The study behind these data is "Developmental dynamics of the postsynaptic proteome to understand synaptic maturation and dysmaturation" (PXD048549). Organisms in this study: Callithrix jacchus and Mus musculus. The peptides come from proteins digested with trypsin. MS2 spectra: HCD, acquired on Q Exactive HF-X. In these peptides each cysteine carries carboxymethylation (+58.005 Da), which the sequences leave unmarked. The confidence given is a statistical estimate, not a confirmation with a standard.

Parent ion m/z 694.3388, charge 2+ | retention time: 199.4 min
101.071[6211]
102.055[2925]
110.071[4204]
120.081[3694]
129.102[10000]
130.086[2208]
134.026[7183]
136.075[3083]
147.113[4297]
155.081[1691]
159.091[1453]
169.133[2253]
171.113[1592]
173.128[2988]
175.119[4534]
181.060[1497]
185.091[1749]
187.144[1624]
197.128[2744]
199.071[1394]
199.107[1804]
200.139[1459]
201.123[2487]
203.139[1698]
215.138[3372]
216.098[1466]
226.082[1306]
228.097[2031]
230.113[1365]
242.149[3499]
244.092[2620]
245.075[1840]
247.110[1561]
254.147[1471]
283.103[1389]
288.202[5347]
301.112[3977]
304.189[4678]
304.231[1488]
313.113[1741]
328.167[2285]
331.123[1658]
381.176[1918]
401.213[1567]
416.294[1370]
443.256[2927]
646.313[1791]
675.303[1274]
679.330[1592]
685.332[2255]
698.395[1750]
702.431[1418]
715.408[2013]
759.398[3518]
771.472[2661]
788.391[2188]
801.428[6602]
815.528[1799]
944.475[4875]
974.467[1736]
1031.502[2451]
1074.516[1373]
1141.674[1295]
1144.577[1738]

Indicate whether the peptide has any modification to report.
No, none.

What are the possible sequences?
DGQLWLCAPQAK (confidence 0.95)

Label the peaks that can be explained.
m/z 101.071: imm Q
m/z 129.102: y1-H2O
m/z 130.086: y1-NH3
m/z 147.113: y1
m/z 159.091: imm W
m/z 200.139: y2-H2O
m/z 201.123: y2-NH3
m/z 283.103: b3-H2O
m/z 301.112: b3
m/z 443.256: y4
m/z 675.303: y6
m/z 685.332: parent-H2O 2+
m/z 788.391: y7
m/z 974.467: y8